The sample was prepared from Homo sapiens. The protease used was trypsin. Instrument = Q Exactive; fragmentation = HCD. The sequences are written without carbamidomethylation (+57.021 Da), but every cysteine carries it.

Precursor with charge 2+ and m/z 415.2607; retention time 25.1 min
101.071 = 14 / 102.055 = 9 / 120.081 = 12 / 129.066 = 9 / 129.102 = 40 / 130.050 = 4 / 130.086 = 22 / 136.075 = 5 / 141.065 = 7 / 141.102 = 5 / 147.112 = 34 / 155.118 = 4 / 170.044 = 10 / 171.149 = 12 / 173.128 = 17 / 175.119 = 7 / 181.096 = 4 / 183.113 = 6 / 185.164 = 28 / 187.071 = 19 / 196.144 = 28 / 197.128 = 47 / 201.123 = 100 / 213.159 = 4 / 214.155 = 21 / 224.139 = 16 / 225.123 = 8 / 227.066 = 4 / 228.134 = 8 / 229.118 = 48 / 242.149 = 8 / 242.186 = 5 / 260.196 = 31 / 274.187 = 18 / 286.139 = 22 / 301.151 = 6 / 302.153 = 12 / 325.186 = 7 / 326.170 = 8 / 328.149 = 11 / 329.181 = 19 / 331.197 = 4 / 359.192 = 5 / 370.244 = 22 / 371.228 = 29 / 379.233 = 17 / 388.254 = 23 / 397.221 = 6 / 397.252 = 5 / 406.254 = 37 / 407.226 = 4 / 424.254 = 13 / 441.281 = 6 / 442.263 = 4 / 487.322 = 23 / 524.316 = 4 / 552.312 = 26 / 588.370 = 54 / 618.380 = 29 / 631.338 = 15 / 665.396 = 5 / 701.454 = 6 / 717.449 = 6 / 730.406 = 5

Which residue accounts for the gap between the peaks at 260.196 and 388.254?
Gap 128.058: glutamine (Q), residue mass 128.059.

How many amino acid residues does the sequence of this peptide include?
Residues: 7.

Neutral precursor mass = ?
Taking the proton mass 1.00728 off the m/z and then multiplying by 2 gives 828.507 Da.

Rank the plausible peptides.
#1 QLTVQLK [99%]

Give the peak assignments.
101.071 is a1, 129.102 is y1-H2O, 130.086 is y1-NH3, 147.112 is y1, 214.155 is a2, 224.139 is b2-H2O, 225.123 is b2-NH3, 242.149 is b2, 242.186 is y2-H2O, 260.196 is y2, 325.186 is b3-H2O, 326.170 is b3-NH3, 329.181 is TVQ internal, 370.244 is y3-H2O, 371.228 is y3-NH3, 388.254 is y3, 406.254 is parent-H2O²⁺, 424.254 is b4-H2O, 442.263 is b4, 487.322 is y4, 552.312 is b5-H2O, 588.370 is y5, 665.396 is b6-H2O, 701.454 is y6

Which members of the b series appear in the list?
b2 and b4.

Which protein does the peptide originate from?
KN motif and ankyrin repeat domain-containing protein 2 (KANK2, Q63ZY3), residues 225 to 231.